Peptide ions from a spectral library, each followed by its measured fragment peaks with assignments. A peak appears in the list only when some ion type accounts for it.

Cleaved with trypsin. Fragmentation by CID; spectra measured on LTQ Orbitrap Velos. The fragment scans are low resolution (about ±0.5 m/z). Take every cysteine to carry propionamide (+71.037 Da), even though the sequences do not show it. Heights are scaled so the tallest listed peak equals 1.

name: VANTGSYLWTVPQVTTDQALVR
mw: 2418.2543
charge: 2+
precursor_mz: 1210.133
x: [586.5,788.5,789.4,903.6,974.5,975.5,976.3,992.5,1075.5,1093.6,1130.7,1174.6,1192.6,1227.7,1228.8,1326.8,1427.8,1613.9,1727.0,1727.9]
intensity: [0.05,0.02,0.04,0.04,0.04,0.05,0.01,0.03,0.07,0.04,0.03,0.24,0.13,1.00,0.07,0.19,0.17,0.14,0.05,0.01]
ion: ["y5","b8-18","b8-17","y8","b9-18","b9-17","b9-17 13C","b9","b10-18","b10","y10","b11-18","b11","y11","y11 13C","y12","y13","y14","y15","y15 13C"]
Probability correct: 99%

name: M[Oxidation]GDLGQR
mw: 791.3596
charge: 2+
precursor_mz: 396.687
x: [175.2,205.0,303.2,320.1,342.2,360.2,361.2,387.9,433.2,434.2,473.3,474.3,588.3,589.4,645.4,646.5]
intensity: [0.10,0.12,0.07,0.20,0.19,0.41,0.11,1.00,0.10,0.03,0.32,0.07,0.15,0.02,0.12,0.03]
ion: ["y1","b2","y2","b3","y3-18","y3","y3 13C","precursor-18^2","b4","b4 13C","y4","y4 13C","y5","y5 13C","y6","y6 13C"]
Probability correct: 99%

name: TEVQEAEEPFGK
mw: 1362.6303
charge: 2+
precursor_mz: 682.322
x: [231.0,330.1,448.2,449.3,458.3,459.2,567.3,569.3,577.3,578.3,587.3,640.2,658.4,659.4,706.3,707.4,769.4,777.4,778.4,787.3,898.4,906.4,907.5,916.4,917.4,1017.5,1034.5,1035.5,1133.6,1134.6,1160.5]
intensity: [0.26,0.18,0.84,0.08,0.20,0.07,0.99,0.12,0.50,0.07,0.29,0.10,0.21,0.10,0.52,0.09,0.13,0.92,0.23,0.29,0.18,1.00,0.26,0.60,0.17,0.15,0.73,0.25,0.64,0.22,0.16]
ion: ["b2","b3","y4","y4 13C","b4","b4 13C","y10^2","b5-18","y5","y5 13C","b5","b6-18","b6","b6 13C","y6","y6 13C","b7-18","y7","y7 13C","b7","b8-18","y8","y8 13C","b8","b8 13C","y9-17","y9","y9 13C","y10","y10 13C","b10"]
Probability correct: 99%

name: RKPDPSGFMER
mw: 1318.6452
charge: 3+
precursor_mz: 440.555
x: [175.1,228.1,249.2,297.8,341.3,354.3,369.8,382.3,412.4,435.3,479.4,480.3,497.3,498.3,639.3,640.4,726.4,727.4,823.4,824.5]
intensity: [0.06,0.12,0.38,0.05,0.13,0.02,0.06,0.07,1.00,0.03,0.03,0.03,0.56,0.12,0.19,0.05,0.08,0.03,0.22,0.08]
ion: ["y1","b6^3","b4^2","b5^2","b6^2","a3","b7^2","b3","y7^2","y3","b4-18","b4-17","b4","b4 13C","y5","y5 13C","y6","y6 13C","y7","y7 13C"]
Probability correct: 99%

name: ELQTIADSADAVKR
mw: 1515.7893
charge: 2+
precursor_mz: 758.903
x: [353.1,371.1,454.2,472.1,473.3,474.3,523.4,557.3,567.3,574.0,585.3,588.4,638.1,656.3,659.4,694.6,728.4,729.4,746.5,747.4,750.0,771.4,861.5,862.5,914.5,915.6,932.5,933.5,1045.6,1046.6,1146.6,1147.7,1256.7]
intensity: [0.05,0.03,0.12,0.05,0.15,0.04,0.04,0.02,0.18,0.06,0.05,0.06,0.19,0.03,0.06,0.07,0.03,0.05,0.37,0.12,0.86,0.05,0.32,0.11,0.05,0.02,1.00,0.37,0.21,0.07,0.19,0.08,0.06]
ion: ["b3-18","b3","b4-18","b4","y4","y4 13C","y10^2","a5","b5-18","y11^2","b5","y5","y12^2","b6","y6","y13^2","y7-18","y7-17","y7","y7 13C","precursor-18^2","b7","y8","y8 13C","y9-18","y9-18 13C","y9","y9 13C","y10","y10 13C","y11","y11 13C","y12-18"]
Probability correct: 99%

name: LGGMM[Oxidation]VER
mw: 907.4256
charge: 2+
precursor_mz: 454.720
x: [171.0,175.2,228.1,304.2,369.7,398.3,403.3,506.3,550.3,605.4,681.4,734.4,738.4,739.4,795.4,796.5]
intensity: [0.15,0.11,0.12,0.21,0.53,0.44,0.35,0.10,0.77,0.10,0.16,0.14,0.85,0.12,1.00,0.12]
ion: ["b2","y1","b3","y2","y6^2","y7^2","y3","b5","y4","b6","y5","b7","y6","y6 13C","y7","y7 13C"]
Probability correct: 95%